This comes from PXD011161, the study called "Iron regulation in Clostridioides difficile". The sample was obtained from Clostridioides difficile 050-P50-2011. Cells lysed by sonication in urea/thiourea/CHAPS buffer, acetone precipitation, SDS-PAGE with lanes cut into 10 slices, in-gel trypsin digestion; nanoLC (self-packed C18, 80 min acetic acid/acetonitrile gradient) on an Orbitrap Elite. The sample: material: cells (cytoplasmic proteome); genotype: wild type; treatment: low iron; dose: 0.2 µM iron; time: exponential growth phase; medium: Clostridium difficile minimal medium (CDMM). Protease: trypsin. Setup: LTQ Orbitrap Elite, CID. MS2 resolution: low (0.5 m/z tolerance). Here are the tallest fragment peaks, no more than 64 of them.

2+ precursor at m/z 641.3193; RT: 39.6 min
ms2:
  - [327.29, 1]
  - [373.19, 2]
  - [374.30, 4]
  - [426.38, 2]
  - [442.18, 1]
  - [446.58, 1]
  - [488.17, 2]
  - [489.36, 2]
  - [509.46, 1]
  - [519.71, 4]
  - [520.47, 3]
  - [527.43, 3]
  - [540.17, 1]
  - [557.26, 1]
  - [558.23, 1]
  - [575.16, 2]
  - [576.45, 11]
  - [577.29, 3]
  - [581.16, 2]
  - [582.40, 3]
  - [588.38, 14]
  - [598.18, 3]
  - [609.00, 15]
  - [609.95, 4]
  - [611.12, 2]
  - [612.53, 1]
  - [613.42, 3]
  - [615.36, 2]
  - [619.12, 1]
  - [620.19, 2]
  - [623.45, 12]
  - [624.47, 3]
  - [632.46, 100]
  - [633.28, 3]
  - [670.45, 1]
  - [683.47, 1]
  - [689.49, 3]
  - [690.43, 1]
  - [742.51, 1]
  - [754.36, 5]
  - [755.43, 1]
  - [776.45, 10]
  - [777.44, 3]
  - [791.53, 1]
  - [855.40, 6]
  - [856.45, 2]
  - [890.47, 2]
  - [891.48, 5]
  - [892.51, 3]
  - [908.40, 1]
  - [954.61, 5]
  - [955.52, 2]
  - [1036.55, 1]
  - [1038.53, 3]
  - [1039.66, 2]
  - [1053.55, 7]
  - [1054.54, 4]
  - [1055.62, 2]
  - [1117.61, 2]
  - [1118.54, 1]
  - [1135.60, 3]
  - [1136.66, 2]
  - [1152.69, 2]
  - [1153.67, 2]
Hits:
1) ENFDSLSDKVK [confident, 99%]
Molecular formula: C55H88N14O21
Theoretical neutral mass: 1280.6248 Da
Mass error: -0.6 ppm
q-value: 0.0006
Precursor neutral mass: 1280.624 Da
Annotated peaks:
  374.30 y3
  488.17 b4-H2O
  489.36 y4
  519.71 y9++
  576.45 y5
  577.29 y5 iso1
  632.46 p-H2O++
  689.49 y6
  690.43 y6 iso1
  776.45 y7
  777.44 y7 iso1
  891.48 y8
  892.51 y8 iso1
  1038.53 y9
  1039.66 y9 iso1
  1117.61 b10-H2O
  1152.69 y10
  1153.67 y10 iso1